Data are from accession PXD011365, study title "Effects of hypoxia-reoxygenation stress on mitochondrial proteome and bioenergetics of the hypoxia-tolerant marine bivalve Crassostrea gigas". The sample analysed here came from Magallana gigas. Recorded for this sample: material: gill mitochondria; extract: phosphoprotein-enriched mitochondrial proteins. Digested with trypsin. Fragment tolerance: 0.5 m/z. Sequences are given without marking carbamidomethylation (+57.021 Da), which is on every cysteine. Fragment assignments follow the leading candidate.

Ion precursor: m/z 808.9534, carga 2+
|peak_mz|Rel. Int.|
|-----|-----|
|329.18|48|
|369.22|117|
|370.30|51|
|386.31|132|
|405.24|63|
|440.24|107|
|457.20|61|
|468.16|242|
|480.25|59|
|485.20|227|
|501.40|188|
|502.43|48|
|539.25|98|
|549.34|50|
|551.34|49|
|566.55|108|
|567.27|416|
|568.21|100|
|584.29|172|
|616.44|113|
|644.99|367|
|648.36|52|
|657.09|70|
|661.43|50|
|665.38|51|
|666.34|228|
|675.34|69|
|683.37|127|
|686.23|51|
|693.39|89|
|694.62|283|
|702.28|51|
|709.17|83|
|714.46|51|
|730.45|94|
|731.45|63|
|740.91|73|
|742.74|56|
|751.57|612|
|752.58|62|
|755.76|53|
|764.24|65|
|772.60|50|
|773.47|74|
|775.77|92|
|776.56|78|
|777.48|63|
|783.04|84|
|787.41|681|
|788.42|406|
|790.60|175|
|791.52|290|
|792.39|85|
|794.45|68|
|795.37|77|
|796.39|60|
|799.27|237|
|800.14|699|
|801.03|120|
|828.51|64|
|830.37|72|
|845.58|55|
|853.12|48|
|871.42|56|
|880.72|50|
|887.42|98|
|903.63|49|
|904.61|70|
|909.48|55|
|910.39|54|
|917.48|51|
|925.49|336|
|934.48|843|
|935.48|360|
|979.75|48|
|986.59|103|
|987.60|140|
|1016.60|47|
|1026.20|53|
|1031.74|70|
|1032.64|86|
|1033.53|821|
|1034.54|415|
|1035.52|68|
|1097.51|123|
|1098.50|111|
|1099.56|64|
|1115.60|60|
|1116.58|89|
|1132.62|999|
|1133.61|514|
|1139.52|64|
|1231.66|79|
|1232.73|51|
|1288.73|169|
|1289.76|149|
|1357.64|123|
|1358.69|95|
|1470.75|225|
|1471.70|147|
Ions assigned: 501.40 -> y4; 730.45 -> y6; 787.41 -> y7; 934.48 -> y8; 1033.53 -> y9; 1132.62 -> y10; 1231.66 -> y11; 1288.73 -> y12; 644.99 -> y12^2; 694.62 -> y13^2; 751.57 -> y14^2; 329.18 -> b3; 485.20 -> b5; 584.29 -> b6; 683.37 -> b7; 830.37 -> b8; 887.42 -> b9; 1116.58 -> b11; 1357.64 -> b13; 1470.75 -> b14; 917.48 -> y8-17; 1016.60 -> y9-17; 1115.60 -> y10-17; 369.22 -> b4-17; 468.16 -> b5-17; 665.38 -> b7-18; 666.34 -> b7-17; 457.20 -> a5; 567.27 -> b6-17 or y10^2; 616.44 -> y5 or y11^2; 800.14 -> prec-18^2; 502.43 -> y4 iso1; 788.42 -> y7 iso1; 935.48 -> y8 iso1; 1034.54 -> y9 iso1; 1133.61 -> y10 iso1; 1232.73 -> y11 iso1; 1289.76 -> y12 iso1; 1358.69 -> b13 iso1; 1471.70 -> b14 iso1
Matches:
1. DNVGVVVFGNDKLIK (prob. 99%)
PTMs: none
Molecular formula: C73H121N19O22
Calculated monoisotopic mass: 1615.8934 Da
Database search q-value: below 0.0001
Order not shown by the fragments: N10-D11, K12-L13